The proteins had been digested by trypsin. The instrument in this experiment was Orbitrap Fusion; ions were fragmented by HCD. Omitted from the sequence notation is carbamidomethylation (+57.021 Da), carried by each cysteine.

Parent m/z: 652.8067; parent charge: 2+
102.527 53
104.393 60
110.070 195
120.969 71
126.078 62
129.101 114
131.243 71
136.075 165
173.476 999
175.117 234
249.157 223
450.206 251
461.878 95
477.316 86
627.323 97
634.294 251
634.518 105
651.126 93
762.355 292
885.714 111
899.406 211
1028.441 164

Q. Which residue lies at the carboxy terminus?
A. R = arginine.

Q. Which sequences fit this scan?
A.
1. YLEHQAMQER (confidence 99%)

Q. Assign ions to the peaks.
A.
- 762.355: y6
- 450.206: y7++
- 634.294: y5
- 175.117: y1
- 249.157: a2
- 899.406: y7
- 110.070: immonium H
- 136.075: immonium Y
- 1028.441: y8

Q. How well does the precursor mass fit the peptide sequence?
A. Against the calculated m/z of 652.8062, the error is +0.7 ppm.